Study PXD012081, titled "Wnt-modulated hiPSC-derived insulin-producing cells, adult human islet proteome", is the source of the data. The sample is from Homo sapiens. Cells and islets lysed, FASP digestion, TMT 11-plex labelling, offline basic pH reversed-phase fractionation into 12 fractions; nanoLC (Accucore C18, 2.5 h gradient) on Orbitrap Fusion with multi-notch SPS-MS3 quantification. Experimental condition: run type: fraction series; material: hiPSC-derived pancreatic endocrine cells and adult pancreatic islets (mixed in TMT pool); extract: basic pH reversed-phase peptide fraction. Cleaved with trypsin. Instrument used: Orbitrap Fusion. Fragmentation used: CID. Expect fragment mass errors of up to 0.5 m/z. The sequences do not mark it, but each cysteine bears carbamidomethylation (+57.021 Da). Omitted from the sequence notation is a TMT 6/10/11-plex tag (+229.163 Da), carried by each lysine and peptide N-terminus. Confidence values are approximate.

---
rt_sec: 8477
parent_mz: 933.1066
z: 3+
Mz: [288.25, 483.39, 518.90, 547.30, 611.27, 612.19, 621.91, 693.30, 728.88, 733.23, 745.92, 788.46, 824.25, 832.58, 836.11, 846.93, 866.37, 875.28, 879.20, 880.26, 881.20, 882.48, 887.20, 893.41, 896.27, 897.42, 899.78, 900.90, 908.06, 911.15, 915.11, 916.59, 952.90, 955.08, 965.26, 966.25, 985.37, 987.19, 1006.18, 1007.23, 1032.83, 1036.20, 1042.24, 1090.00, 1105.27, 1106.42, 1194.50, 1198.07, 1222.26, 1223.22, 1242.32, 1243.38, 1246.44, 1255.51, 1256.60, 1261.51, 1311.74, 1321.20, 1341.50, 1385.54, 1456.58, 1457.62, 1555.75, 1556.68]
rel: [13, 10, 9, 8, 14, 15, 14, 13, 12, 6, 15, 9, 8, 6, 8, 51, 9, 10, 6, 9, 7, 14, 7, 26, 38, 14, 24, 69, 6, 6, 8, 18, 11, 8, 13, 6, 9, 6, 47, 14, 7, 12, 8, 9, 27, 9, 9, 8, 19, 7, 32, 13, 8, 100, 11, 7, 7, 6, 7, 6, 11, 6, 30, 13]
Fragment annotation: 733.23 -> y6+, 893.41 -> y7+, 1006.18 -> y8+, 1105.27 -> y9+, 1242.32 -> y10+, 621.91 -> y10++, 1341.50 -> y11+, 788.46 -> y13++, 916.59 -> y16++, 611.27 -> b2+, 836.11 -> b4+, 965.26 -> b5+, 1036.20 -> b6+, 547.30 -> b7++, 1222.26 -> b8+, 1385.54 -> b9+, 693.30 -> b9++, 1456.58 -> b10+, 728.88 -> b10++, 1555.75 -> b11+, 846.93 -> b12++, 896.27 -> b13++, 952.90 -> b14++, 1032.83 -> b15++, 1090.00 -> b16++, 1198.07 -> b18++, 1255.51 -> b19++, 1311.74 -> b20++, 887.20 -> b13-H2O++, 1246.44 -> b19-H2O++, 966.25 -> b5+ 13C, 1007.23 -> y8+ 13C, 1106.42 -> y9+ 13C, 1223.22 -> b8+ 13C, 1243.38 -> y10+ 13C, 1457.62 -> b10+ 13C, 1556.68 -> b11+ 13C
Assignment: YW(+31.99)PQEAGEYAVHVLCNSEDIR
How sure: high, 85%
Formula: C120[13C]4H182N31[15N]O40S | Calculated mass: 2796.3016 Da | Share of listed intensity explained: 67% | Protein match: Filamin-A (FLNA, P21333) | Residues: 635-655 | Observed mass: 2796.298 Da